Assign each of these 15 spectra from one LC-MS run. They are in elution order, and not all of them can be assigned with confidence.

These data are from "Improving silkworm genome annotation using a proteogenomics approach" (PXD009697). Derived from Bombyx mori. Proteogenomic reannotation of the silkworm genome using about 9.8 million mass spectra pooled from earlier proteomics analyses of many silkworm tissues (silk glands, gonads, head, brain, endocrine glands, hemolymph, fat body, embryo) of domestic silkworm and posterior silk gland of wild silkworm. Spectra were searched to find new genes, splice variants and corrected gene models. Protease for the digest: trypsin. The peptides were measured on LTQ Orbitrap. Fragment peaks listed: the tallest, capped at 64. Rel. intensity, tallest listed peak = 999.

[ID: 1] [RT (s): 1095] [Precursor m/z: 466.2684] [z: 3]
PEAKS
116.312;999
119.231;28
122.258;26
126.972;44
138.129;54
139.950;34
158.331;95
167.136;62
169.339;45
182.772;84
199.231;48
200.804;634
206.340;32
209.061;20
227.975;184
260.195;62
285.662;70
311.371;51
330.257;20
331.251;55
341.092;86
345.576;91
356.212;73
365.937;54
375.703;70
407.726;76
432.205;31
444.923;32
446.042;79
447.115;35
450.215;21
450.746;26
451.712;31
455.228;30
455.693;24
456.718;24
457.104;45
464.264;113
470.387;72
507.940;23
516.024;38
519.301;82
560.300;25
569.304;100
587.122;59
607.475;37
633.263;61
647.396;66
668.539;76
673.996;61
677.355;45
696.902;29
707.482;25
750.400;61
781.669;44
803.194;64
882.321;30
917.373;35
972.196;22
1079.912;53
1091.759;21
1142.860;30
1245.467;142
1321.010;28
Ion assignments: none made
Peptide call: no confident match

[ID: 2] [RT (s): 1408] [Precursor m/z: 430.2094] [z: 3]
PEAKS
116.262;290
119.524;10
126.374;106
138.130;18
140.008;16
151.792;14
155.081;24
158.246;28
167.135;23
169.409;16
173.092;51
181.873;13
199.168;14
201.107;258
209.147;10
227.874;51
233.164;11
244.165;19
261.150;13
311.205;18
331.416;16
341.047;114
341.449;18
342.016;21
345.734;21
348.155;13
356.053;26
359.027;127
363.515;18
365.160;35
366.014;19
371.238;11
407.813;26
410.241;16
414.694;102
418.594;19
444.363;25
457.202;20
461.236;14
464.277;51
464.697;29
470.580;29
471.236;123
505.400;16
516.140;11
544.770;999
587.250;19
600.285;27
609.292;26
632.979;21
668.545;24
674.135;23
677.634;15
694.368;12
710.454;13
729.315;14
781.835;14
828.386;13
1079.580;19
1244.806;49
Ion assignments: 544.770 [y10++]; 471.236 [y9++]; 414.694 [y8++]; 173.092 [a2]; 365.160 [y7++]; 600.285 [y11-H2O++]; 609.292 [y11++]; 363.515 [y10+++]; 461.236 [b4]; 729.315 [y7]; 828.386 [y8]; 348.155 [b3]
Peptide call: AQ[+0.9840]FIVSHEGGDK
Confidence: 75%

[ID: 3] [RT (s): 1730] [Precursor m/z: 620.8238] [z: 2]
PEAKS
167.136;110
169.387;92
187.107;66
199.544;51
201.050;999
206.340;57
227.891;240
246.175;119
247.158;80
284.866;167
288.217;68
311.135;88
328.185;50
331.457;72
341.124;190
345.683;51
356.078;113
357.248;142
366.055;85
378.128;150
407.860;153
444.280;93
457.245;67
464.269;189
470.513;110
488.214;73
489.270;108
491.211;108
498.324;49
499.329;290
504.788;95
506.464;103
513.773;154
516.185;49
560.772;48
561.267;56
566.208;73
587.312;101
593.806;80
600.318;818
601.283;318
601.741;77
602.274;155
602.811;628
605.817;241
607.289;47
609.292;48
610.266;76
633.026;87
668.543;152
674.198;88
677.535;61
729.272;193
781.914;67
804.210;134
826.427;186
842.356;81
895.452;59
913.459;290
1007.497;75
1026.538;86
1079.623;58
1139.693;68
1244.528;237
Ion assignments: 913.459 [y9]; 826.427 [y8]; 513.773 [y10++]; 1026.538 [y10]; 1007.497 [b10]; 187.107 [a2]; 895.452 [y9-H2O]; 328.185 [b3]
Peptide call: N[+0.9840]VLSGSTSFISK
Confidence: 60%

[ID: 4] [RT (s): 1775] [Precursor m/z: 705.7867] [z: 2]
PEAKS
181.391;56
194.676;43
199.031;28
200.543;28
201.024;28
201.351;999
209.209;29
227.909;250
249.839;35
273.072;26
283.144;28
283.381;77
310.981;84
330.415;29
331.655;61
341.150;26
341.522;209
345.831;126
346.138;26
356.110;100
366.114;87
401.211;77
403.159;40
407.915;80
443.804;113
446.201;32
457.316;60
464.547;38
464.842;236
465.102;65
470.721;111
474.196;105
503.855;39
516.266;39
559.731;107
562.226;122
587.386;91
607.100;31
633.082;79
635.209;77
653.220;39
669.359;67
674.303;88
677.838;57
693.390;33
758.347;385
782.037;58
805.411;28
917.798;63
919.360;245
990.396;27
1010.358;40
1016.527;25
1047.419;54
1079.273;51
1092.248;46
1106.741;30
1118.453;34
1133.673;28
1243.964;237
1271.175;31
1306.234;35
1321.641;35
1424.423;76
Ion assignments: 758.347 [y6]; 919.360 [y7]; 562.226 [y4]; 559.731 [y10++]; 474.196 [b5-H2O]; 401.211 [y3]; 635.209 [b6-H2O]; 1047.419 [y9]; 403.159 [b4-H2O]; 1010.358 [b9]; 653.220 [b6]; 1118.453 [y10]; 990.396 [y8]; 346.138 [b3-H2O]
Peptide call: Q[+0.9840]YAGAC[+58.0055]PVC[+58.0055]PER
Confidence: 90%

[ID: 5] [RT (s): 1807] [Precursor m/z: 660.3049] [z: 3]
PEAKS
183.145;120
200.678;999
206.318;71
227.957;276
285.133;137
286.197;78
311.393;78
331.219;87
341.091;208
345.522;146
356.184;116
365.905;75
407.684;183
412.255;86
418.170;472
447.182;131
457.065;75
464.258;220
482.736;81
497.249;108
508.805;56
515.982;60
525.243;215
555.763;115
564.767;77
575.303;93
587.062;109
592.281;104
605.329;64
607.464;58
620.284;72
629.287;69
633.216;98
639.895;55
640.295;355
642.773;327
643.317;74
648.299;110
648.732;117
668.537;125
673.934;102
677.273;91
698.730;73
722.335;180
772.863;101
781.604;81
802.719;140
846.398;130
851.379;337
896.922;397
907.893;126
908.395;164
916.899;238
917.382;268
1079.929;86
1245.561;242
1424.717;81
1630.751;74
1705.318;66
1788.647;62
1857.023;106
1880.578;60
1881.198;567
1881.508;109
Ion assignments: 896.922 [y15++]; 851.379 [y7]; 916.899 [b16++]; 722.335 [y6]; 908.395 [b16-NH3++]; 846.398 [y14++]; 907.893 [b16-H2O++]; 555.763 [b10-H2O++]; 772.863 [y13++]; 575.303 [y5]; 482.736 [y8++]; 564.767 [b10++]; 620.284 [b11-H2O++]; 629.287 [b11++]
Peptide call: GETFVHTNELQ[+0.9840]M[+15.9949]EEAVK
Confidence: 99%

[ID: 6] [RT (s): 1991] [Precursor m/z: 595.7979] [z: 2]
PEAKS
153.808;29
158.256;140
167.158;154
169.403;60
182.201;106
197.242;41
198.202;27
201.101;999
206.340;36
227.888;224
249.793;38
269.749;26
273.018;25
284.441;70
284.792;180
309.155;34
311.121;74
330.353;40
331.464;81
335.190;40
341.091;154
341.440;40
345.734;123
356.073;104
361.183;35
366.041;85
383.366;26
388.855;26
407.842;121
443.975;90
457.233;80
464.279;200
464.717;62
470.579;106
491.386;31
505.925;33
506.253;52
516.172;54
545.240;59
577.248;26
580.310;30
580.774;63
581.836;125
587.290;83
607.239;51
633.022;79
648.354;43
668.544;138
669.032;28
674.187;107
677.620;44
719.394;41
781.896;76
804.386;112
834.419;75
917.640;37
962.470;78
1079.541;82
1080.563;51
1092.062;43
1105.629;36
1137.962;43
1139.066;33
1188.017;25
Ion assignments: 587.290 [precursor-NH3++]; 962.470 [y10]; 834.419 [y8]; 648.354 [y6]; 719.394 [y7]; 335.190 [y3]
Peptide call: IDGADAAQ[+0.9840]ISTK
Confidence: 80%

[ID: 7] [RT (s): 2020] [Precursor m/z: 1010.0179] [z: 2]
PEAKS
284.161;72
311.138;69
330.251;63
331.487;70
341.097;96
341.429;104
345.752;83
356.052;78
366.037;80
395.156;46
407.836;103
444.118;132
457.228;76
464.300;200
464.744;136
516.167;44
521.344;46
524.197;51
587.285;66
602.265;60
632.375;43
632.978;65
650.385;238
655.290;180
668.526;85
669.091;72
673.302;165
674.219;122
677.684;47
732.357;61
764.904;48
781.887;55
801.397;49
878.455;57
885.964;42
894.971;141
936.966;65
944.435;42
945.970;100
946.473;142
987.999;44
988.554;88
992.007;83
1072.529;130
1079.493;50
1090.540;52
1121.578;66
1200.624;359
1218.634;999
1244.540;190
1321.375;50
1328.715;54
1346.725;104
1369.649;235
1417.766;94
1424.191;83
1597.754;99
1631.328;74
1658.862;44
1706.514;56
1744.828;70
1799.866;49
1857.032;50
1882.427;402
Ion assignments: 1218.634 [y11]; 1200.624 [y11-H2O]; 650.385 [y5]; 1369.649 [b13]; 655.290 [b6-H2O]; 673.302 [b6]; 894.971 [y16++]; 1346.725 [y12]; 1597.754 [b15]; 1417.766 [y13]; 457.228 [LDEV internal]; 1744.828 [b16]; 1121.578 [y10]; 936.966 [b17++]; 602.265 [b5]; 1328.715 [y12-H2O]; 801.397 [b7]; 764.904 [y14-H2O++]; 521.344 [y4]; 632.375 [y5-H2O]; 885.964 [y16-H2O++]
Peptide call: TEIEEAKPN[+0.9840]GALDEVFKK
Confidence: 85%

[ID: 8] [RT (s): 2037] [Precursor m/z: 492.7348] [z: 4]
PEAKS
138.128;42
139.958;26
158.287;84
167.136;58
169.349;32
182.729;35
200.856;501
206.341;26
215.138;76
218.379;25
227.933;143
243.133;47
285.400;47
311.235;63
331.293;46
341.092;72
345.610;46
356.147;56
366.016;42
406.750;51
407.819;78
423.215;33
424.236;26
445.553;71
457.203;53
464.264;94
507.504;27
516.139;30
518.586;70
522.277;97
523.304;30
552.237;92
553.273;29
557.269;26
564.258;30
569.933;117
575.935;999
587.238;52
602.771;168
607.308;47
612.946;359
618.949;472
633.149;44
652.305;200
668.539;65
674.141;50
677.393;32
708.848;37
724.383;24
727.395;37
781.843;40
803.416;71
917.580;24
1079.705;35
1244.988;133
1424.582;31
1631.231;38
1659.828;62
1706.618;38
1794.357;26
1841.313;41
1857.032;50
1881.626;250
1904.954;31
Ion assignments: 575.935 [y15+++]; 618.949 [y16+++]; 652.305 [y11++]; 602.771 [y10++]; 552.237 [b5]; 215.138 [a2]; 518.586 [y13+++]; 243.133 [b2]; 708.848 [y12++]
Peptide call: IEGDHIVC[+58.0055]AAYSHELPR
Confidence: 50%

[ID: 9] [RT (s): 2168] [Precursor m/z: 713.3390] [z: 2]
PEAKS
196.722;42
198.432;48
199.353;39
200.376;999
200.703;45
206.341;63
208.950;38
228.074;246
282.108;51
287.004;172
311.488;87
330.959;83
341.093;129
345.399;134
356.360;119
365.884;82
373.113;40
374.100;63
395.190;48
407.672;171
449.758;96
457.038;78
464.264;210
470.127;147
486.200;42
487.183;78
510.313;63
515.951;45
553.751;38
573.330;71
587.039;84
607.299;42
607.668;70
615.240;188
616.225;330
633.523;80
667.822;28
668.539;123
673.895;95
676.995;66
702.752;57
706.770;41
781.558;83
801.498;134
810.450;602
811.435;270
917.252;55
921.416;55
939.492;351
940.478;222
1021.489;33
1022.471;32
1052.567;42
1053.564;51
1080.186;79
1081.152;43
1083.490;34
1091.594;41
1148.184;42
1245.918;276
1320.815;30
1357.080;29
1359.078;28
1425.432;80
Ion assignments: 939.492 [y8]; 811.435 [y7]; 615.240 [b5]; 487.183 [b4]; 374.100 [b3]; 1053.564 [y9 isotope]; 1052.567 [y9]; 607.299 [y10++]; 1021.489 [b9]
Peptide call: N[+0.9840]PC[+58.0055]IQPPLVC[+58.0055]PK
Confidence: 55%

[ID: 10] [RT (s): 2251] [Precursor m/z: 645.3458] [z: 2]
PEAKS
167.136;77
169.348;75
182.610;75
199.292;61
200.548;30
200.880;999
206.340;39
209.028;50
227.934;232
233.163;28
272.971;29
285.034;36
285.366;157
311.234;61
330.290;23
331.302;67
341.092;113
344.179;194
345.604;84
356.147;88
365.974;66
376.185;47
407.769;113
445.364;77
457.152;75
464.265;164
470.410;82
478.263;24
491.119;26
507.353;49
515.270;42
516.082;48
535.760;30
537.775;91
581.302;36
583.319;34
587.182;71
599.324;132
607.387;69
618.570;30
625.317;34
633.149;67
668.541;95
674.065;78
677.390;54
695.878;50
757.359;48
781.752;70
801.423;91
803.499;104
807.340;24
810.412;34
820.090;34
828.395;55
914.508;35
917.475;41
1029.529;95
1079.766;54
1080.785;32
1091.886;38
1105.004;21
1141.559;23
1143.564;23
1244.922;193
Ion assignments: 1029.529 [y9]; 801.423 [y7]; 376.185 [b3]; 515.270 [y9++]; 914.508 [y8]; 583.319 [y5]; 233.163 [a2]
Peptide call: FIN[+0.9840]LFAEHGIK
Confidence: 65%

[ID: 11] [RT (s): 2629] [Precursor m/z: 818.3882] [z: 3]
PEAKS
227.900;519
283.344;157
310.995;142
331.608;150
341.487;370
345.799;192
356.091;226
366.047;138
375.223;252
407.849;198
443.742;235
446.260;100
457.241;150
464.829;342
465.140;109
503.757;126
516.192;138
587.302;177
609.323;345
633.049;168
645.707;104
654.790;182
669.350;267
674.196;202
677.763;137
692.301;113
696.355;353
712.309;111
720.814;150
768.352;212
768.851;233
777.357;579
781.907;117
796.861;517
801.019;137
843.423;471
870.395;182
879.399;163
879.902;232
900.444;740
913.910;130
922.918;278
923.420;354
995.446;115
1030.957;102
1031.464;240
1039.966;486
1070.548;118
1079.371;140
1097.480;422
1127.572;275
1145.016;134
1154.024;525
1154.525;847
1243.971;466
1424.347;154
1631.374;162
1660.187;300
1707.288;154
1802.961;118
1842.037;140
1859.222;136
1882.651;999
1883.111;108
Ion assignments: 1154.525 [b23++ isotope]; 900.444 [y8]; 777.357 [b16++]; 1154.024 [b23++]; 796.861 [b17-H2O++]; 1039.966 [b21++]; 843.423 [y7]; 1097.480 [b22++]; 923.420 [b19++ isotope]; 696.355 [y6]; 609.323 [y5]; 922.918 [b19++]; 1127.572 [y11]; 375.223 [y3]; 1031.464 [b21-H2O++ isotope]; 768.851 [b16-H2O++ isotope]; 879.902 [b18++ isotope]; 768.352 [b16-H2O++]; 870.395 [b18-H2O++]; 654.790 [b13-H2O++]; 879.399 [b18++]; 720.814 [b15++]; 1145.016 [b23-H2O++]; 913.910 [b19-H2O++]; 1070.548 [y10]; 995.446 [b20-H2O++]; 692.301 [b14++]; 1030.957 [b21-H2O++]; 446.260 [y4]
Peptide call: DLDHSDAEASITAGGIGFSYAN[+0.9840]IK
Confidence: 65%

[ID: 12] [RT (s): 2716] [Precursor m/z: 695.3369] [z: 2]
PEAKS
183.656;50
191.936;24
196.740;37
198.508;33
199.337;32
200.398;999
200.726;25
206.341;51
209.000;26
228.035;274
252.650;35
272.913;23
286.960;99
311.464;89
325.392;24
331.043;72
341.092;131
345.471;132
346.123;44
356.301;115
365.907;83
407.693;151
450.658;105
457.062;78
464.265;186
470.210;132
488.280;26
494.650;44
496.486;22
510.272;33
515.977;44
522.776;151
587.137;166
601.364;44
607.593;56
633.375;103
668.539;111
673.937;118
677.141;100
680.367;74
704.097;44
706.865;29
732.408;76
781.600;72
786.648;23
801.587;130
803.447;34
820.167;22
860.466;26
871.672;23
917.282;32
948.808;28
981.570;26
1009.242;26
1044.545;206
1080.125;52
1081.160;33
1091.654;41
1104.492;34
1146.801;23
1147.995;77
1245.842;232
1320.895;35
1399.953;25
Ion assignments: 1044.545 [y10]; 522.776 [y10++]; 732.408 [y6]; 601.364 [y5]; 346.123 [b3]; 803.447 [y7]; 488.280 [y4]; 860.466 [y8]
Peptide call: TDEPSGAMLEALR
Confidence: 90%

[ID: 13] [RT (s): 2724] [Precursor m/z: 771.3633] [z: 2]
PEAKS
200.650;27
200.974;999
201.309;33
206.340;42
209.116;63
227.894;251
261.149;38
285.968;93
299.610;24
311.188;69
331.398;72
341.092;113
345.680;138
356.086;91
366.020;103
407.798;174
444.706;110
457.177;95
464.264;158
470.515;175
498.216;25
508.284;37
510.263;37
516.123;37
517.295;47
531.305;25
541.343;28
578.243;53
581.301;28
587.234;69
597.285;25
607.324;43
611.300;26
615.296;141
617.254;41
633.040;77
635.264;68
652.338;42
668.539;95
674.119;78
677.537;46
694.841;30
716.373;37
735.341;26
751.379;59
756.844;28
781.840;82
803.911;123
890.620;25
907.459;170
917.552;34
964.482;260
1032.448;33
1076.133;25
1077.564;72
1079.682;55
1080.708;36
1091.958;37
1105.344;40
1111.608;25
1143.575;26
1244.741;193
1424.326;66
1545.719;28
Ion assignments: 964.482 [y10]; 907.459 [y9]; 1077.564 [y11]; 635.264 [b6]; 578.243 [b5]; 652.338 [y6]; 617.254 [b6-H2O]; 510.263 [y4]; 581.301 [y5]
Peptide call: N[+0.9840]GYELGPSAAASFTR
Confidence: 90%

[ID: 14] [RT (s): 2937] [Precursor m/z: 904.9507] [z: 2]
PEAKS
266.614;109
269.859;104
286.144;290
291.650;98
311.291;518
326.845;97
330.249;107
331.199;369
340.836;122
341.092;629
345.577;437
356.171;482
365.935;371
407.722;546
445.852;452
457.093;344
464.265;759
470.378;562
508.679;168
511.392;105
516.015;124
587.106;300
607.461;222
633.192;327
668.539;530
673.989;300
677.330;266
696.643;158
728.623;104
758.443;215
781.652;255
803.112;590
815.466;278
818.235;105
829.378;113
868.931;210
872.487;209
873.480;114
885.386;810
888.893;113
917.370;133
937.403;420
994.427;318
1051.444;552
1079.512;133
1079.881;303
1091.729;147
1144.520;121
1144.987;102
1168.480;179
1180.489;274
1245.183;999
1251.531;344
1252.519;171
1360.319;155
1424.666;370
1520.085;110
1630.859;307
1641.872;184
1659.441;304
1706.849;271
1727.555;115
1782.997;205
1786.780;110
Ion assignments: 1051.444 [y9]; 937.403 [y7]; 1251.531 [y11]; 994.427 [y8]; 815.466 [b8]; 1180.489 [y10]; 758.443 [b7]; 872.487 [b9]
Peptide call: IALFIAEGGPEC[+58.0055]FQQK
Confidence: 85%

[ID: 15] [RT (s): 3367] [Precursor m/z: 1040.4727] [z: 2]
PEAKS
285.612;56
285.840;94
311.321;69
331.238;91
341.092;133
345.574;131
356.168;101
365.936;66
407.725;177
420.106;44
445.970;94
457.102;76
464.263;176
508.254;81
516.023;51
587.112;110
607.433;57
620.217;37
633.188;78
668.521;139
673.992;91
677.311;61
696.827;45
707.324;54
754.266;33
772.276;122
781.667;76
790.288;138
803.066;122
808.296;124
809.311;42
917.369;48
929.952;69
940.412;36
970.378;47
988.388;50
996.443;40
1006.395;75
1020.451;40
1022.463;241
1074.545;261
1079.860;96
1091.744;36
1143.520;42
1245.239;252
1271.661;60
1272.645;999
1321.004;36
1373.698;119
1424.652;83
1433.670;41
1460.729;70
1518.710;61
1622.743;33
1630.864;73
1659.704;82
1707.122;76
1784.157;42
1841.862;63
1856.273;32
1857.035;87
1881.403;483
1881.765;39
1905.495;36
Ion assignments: 1272.645 [y12]; 1074.545 [y10]; 790.288 [b7-H2O]; 808.296 [b7]; 1373.698 [y13]; 1006.395 [b9]; 1460.729 [y14]; 988.388 [b9-H2O]; 420.106 [EEC[+58.0055] internal]; 620.217 [b5]; 940.412 [y17++]
Peptide call: SLEEC[+58.0055]STPTPAN[+0.9840]MAESLIK
Confidence: 60%